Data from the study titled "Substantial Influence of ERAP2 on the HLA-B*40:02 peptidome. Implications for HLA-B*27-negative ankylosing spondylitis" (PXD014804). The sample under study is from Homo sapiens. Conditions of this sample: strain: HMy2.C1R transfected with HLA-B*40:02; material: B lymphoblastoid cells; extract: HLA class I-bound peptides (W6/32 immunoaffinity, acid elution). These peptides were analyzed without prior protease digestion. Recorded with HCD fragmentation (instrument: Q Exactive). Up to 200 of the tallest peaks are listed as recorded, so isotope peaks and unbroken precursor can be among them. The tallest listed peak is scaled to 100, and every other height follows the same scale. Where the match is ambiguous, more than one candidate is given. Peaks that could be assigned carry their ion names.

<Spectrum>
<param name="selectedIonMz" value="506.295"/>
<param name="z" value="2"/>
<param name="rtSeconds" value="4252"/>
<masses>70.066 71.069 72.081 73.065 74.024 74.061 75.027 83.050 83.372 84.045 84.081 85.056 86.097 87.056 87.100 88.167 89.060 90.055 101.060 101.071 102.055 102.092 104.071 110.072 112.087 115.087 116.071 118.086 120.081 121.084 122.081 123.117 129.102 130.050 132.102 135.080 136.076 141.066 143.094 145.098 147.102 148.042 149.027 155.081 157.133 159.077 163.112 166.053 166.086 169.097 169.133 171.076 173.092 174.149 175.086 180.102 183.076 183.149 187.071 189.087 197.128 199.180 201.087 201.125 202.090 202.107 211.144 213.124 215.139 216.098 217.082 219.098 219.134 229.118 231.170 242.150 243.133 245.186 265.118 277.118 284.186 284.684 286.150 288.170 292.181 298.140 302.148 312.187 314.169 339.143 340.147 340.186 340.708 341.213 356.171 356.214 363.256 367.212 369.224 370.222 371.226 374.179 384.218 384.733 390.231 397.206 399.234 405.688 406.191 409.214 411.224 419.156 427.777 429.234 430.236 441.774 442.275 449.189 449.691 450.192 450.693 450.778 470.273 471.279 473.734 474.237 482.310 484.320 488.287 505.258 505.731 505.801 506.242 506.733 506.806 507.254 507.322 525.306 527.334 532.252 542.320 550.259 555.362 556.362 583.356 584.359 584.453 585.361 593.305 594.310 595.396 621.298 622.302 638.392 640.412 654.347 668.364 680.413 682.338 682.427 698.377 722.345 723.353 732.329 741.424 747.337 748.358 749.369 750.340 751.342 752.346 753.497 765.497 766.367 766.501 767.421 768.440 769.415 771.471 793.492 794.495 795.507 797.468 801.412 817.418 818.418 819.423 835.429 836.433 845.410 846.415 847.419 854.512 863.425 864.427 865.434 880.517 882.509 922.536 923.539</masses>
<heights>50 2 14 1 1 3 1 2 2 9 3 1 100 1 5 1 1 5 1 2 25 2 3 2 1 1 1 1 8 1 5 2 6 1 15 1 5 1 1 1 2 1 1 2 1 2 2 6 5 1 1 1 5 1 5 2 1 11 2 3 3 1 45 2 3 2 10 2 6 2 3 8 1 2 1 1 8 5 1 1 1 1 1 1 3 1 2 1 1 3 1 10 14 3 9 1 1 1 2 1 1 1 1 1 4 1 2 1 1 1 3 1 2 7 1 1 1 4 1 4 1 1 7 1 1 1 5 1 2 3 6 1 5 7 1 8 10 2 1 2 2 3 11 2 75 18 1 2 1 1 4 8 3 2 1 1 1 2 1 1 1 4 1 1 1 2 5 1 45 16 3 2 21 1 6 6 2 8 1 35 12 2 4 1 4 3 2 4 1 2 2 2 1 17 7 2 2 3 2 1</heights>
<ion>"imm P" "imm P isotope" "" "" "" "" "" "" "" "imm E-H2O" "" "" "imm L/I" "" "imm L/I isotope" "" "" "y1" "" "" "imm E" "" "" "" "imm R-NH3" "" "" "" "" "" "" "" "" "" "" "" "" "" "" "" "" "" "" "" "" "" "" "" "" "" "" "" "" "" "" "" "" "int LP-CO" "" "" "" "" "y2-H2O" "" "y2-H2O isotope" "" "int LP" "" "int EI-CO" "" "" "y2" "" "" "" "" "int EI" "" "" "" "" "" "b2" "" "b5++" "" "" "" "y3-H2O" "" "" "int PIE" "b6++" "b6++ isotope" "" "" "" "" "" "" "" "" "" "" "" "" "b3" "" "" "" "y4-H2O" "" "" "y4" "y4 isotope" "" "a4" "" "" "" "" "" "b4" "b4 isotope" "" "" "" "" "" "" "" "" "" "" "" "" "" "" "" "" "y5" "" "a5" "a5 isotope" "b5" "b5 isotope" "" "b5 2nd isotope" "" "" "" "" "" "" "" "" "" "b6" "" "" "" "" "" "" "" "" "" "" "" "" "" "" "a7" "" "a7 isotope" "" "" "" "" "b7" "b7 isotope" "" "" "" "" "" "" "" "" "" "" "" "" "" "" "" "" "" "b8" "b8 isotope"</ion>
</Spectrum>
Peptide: REIALPIEA 99%
PTMs: none
Elemental formula: C45H78N12O14
Calculated mass: 1010.5760 Da
Matched intensity: 54%
Backbone bonds with an ion: 7 of 8
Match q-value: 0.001
Precursor neutral mass: 1010.575 Da